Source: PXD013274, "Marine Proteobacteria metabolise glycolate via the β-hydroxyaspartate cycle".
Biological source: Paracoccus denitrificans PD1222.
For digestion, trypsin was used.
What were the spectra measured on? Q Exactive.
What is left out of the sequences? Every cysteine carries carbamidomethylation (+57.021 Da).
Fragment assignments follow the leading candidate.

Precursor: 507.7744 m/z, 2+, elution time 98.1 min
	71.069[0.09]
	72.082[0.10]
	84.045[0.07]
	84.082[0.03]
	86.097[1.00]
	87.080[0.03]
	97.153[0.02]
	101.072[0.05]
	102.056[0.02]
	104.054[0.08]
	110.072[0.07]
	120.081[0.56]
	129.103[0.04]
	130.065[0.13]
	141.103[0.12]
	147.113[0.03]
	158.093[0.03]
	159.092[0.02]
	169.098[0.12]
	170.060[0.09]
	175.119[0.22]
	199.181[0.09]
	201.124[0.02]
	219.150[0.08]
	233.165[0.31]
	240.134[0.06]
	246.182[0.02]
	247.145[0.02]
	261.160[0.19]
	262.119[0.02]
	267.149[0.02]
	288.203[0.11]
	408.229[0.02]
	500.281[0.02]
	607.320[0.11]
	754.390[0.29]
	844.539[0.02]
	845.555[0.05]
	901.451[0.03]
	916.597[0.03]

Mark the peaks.
175.119: y1 +R
607.320: y5
754.390: y6 +F
901.451: y7 +F
261.160: b2 +LF
408.229: b3 +F
158.093: y1-NH3
233.165: a2
219.150: internal FV-CO
247.145: internal FV
72.082: immonium V
86.097: immonium L/I
120.081: immonium F

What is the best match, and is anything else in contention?
1. LFFVFADR: very high, 99%

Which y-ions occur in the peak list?
y1, y5, y6 and y7.

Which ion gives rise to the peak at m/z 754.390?
The signal at m/z 754.390 is annotated y6: the last 6 residues (FVFADR), charge 1+.